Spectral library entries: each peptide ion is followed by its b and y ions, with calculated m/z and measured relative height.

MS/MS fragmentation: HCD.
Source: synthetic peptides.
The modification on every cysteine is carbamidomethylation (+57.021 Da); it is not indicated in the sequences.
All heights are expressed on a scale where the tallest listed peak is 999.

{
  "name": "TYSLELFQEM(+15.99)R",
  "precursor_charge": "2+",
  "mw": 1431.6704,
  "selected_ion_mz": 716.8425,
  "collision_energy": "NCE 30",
  "mz_array": [1168.567,1081.535,968.451,839.408,726.324,707.361,666.319,594.277,579.255,465.234,451.197,352.150,322.154,265.118,175.119],
  "intensity_array": [860,277,701,823,979,237,85,184,515,80,268,628,209,999,775],
  "assignment": ["y9","y8","y7","y6","y5","b6","y10²⁺","b5","y4","b4","y3","b3","y2","b2","y1"]
}

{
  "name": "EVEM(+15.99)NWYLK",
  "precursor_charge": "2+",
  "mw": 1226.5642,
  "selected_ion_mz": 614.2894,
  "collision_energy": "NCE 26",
  "mz_array": [1098.529,1081.466,999.460,968.382,870.418,805.319,723.382,619.239,609.340,549.768,505.196,500.234,435.713,423.260,358.161,260.197,229.118,147.113],
  "intensity_array": [26,20,999,27,542,33,588,16,383,117,13,395,135,803,50,732,319,940],
  "assignment": ["y8","b8","y7","b7","y6","b6","y5","b5","y4","y8²⁺","b4","y7²⁺","y6²⁺","y3","b3","y2","b2","y1"]
}

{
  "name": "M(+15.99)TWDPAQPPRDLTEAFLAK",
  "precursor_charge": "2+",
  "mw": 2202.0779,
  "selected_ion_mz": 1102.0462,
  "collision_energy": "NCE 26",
  "mz_array": [1725.790,1654.753,1653.896,1357.747,1028.994,993.475,936.933,892.514,884.965,863.399,846.345,827.452,718.286,550.197,549.340,478.302,331.234,218.150],
  "intensity_array": [34,57,75,147,82,152,188,35,42,122,77,999,39,68,61,45,50,42],
  "assignment": ["b15","b14","y15","y12","b18²⁺","b17²⁺","b16²⁺","y8","y16²⁺","b15²⁺","b7","y15²⁺","b6","b4","y5","y4","y3","y2"]
}

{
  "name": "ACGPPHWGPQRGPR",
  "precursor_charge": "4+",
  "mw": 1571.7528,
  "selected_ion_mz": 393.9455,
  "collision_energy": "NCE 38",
  "mz_array": [953.506,767.427,710.406,620.261,594.313,545.786,483.202,477.257,396.544,386.149,384.217,364.193,355.706,329.193,289.096,272.172,243.151,232.075,175.119],
  "intensity_array": [58,95,37,27,331,472,20,999,71,100,627,268,95,236,19,69,32,52,212],
  "assignment": ["y8","y7","y6","b6","y10²⁺","y9²⁺","b5","y8²⁺","y10³⁺","b4","y7²⁺","y9³⁺","y6²⁺","y3","b3","y2","y4²⁺","b2","y1"]
}

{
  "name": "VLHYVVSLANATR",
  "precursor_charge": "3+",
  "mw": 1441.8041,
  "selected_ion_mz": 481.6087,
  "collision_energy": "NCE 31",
  "mz_array": [982.572,911.535,831.468,798.451,732.400,711.419,645.368,612.350,532.284,513.282,461.247,456.271,399.729,350.219,347.204,323.188,276.167,266.646,231.127,213.160,175.119],
  "intensity_array": [28,32,21,243,228,160,203,399,999,264,923,22,42,192,246,27,107,18,21,47,182],
  "assignment": ["b9","b8","y8","b7","y7","b6","y6","b5","y5","b4","y4","b8²⁺","b7²⁺","b3","y3","y6²⁺","y2","y5²⁺","y4²⁺","b2","y1"]
}

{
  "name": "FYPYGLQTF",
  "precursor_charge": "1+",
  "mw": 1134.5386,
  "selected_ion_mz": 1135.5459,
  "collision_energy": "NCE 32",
  "mz_array": [825.414,741.361,628.277,408.192,395.193,311.139,166.086],
  "intensity_array": [999,177,140,162,164,372,273],
  "assignment": ["y7","b6","b5","b3","y3","b2","y1"]
}

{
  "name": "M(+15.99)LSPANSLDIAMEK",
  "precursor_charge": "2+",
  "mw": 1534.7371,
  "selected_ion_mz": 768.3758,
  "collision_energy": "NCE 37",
  "mz_array": [1275.625,1188.593,906.460,706.344,591.317,478.233,407.196,348.159,261.127,147.113],
  "intensity_array": [105,248,95,95,135,235,99,168,999,197],
  "assignment": ["y12","y11","y8","y6","y5","y4","y3","b3","b2","y1"]
}

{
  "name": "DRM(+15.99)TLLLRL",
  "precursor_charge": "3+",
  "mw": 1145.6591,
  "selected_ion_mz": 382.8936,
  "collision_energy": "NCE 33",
  "mz_array": [633.302,627.455,520.218,514.371,419.171,401.287,288.203,272.135,260.613,210.089,132.102],
  "intensity_array": [102,50,408,999,112,915,313,107,27,36,45],
  "assignment": ["b5","y5","b4","y4","b3","y3","y2","b2","b4²⁺","b3²⁺","y1"]
}

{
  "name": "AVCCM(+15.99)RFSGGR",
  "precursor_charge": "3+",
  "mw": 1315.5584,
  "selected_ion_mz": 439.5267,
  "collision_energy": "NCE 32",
  "mz_array": [623.268,573.734,523.262,493.718,413.703,376.194,340.185,289.162,232.140,175.119,171.113],
  "intensity_array": [75,999,142,308,113,143,83,80,30,299,252],
  "assignment": ["y10²⁺","y9²⁺","y5","y8²⁺","y7²⁺","y4","y6²⁺","y3","y2","y1","b2"]
}